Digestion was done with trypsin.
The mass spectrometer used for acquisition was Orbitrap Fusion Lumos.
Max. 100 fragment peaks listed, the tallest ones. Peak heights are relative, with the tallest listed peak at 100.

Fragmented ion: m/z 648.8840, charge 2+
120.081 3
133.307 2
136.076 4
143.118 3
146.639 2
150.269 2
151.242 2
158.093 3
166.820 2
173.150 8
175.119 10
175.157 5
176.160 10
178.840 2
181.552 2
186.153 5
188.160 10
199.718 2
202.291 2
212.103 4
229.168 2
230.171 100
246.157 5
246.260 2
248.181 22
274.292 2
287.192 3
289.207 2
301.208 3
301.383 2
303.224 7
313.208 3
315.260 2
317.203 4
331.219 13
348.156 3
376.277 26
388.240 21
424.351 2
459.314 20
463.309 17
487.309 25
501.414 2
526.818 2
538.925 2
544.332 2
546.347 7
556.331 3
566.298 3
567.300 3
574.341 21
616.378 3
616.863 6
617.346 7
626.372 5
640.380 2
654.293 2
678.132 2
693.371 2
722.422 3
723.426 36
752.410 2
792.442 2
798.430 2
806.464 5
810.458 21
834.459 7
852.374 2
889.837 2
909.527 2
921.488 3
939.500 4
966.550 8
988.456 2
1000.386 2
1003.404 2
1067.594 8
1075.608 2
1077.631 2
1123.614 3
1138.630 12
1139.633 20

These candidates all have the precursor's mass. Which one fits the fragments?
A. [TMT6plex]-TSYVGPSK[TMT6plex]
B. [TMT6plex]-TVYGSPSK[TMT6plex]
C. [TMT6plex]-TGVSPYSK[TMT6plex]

C, that is, [TMT6plex]-TGVSPYSK[TMT6plex].

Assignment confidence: very high
Peak labels: whole tag 230.17; y4 723.43; y1 376.28; b3 487.31; b2 388.24; b4 574.34; y5 810.46; a3 459.31; y2 463.31; b1 331.22; y7 966.55; a4 546.35; a1 303.22; b6 834.46; y3 626.37; a6 806.46; imm. Y 136.08; b4-H2O 556.33; b7 921.49; SPY internal 348.16; y6 909.53; y5-H2O 792.44